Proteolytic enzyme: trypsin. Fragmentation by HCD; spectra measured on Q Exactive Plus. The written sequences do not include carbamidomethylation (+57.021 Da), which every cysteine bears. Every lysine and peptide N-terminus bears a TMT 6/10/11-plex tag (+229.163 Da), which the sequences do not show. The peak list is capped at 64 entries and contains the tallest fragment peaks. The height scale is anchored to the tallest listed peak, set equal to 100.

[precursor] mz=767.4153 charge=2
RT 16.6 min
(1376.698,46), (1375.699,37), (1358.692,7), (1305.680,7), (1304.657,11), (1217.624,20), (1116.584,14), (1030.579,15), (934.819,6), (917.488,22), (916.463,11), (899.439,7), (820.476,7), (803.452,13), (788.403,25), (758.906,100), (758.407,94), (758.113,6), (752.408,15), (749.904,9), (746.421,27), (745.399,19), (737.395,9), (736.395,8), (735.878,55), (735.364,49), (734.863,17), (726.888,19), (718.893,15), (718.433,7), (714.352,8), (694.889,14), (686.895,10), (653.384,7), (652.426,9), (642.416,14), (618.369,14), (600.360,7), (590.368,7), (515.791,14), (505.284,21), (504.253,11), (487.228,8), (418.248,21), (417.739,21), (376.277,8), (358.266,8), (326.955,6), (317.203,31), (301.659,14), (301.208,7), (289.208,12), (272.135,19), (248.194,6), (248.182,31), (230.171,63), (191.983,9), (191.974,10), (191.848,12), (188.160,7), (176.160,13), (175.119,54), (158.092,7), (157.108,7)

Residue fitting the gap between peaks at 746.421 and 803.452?
The gap equals 57.031 and corresponds to glycine (G), which has a residue mass of 57.021.

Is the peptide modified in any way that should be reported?
No, none to report.

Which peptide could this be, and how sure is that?
STSLQGNLSQNR, very strong

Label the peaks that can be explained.
y1-H2O: 157.108
y1-NH3: 158.092
y1: 175.119
intact tag: 230.171
y2-NH3: 272.135
a1: 289.208
b1: 317.203
b2: 418.248
y4-NH3: 487.228
y4: 504.253
b3: 505.284
a4: 590.368
b4-H2O: 600.360
b4: 618.369
y6-NH3: 714.352
a5: 718.433
b5: 746.421
prec-H2O^2: 758.407
prec-NH3^2: 758.906
y7: 788.403
b6: 803.452
y8-NH3: 899.439
y8: 916.463
b7: 917.488
b8: 1030.579
y10: 1116.584
y11: 1217.624

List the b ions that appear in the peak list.
b1, b2, b3, b4, b5, b6, b7 and b8.

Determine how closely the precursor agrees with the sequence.
Since the calculated m/z is 767.4128, the error works out to +3.3 ppm.

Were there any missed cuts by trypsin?
No missed sites.